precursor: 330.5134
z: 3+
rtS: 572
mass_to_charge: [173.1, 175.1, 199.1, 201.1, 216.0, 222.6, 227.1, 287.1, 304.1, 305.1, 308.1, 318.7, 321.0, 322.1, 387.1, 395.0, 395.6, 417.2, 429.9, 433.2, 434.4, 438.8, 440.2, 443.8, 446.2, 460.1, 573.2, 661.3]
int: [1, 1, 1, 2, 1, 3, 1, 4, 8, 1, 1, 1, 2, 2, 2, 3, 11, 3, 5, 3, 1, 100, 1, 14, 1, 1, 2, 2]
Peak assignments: nothing assigned
Interpretation: unknown
Observed mass: 988.518 Da

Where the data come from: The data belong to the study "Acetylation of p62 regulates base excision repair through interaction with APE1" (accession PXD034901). The sample is from Homo sapiens. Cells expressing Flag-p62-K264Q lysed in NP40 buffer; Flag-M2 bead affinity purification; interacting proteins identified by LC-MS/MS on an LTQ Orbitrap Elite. Sample conditions: material: cells; genotype: Flag-p62 K264Q (acetylation-mimic) expression; treatment: pull-down bait Flag-p62-K264Q; extract: Flag-M2 affinity purification. Digestion protease: trypsin. The fragmentation method was CID, and the measurements were made on LTQ Orbitrap Elite. Fragments were measured at unit resolution, so match them within 0.5 m/z.